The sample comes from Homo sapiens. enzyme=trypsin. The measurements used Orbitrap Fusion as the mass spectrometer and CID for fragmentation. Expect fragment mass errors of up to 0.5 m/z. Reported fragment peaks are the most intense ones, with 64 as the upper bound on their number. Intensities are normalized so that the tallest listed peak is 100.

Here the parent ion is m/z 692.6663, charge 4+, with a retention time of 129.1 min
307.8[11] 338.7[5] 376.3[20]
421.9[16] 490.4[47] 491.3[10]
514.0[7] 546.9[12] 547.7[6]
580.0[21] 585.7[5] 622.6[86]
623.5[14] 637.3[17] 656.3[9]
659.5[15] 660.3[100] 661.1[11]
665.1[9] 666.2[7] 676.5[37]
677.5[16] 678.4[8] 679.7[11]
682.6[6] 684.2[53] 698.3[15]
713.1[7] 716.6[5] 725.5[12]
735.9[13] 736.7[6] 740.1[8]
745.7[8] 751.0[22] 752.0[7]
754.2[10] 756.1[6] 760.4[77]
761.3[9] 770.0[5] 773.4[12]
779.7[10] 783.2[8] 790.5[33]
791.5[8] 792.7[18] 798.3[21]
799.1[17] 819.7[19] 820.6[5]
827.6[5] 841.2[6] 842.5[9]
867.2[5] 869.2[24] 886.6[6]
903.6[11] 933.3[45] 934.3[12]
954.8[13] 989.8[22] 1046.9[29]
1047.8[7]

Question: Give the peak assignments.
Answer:
307.8,b_3²⁺
338.7,y_3²⁺
376.3,y_1
421.9,b_5²⁺
490.4,y_2
491.3,y_2 13C
546.9,b_10³⁺
580.0,b_11³⁺
622.6,b_12³⁺
659.5,y_3-NH3
660.3,b_13³⁺
665.1,b_7²⁺
676.5,y_3
677.5,y_3 13C
698.3,b_14³⁺
760.4,b_15³⁺
770.0,b_9²⁺
773.4,y_4-NH3
790.5,y_4
791.5,y_4 13C
819.7,b_10²⁺
842.5,b_5
869.2,b_11²⁺
886.6,y_5-NH3
903.6,y_5
933.3,b_12²⁺
989.8,b_13²⁺
1046.9,b_14²⁺

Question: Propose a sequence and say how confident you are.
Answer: [TMT6plex]-RLDIDEK[TMT6plex]PLVVQLNWNK[TMT6plex]
How sure: 0.99

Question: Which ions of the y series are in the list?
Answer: y1, y2, y3, y4 and y5.

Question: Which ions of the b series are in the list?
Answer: b3, b5, b7, b9, b10, b11, b12, b13, b14 and b15.

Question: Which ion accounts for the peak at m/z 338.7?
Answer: The annotation at m/z 338.7 is y_3²⁺, which stands for the last 3 residues (WNK), charge 2+.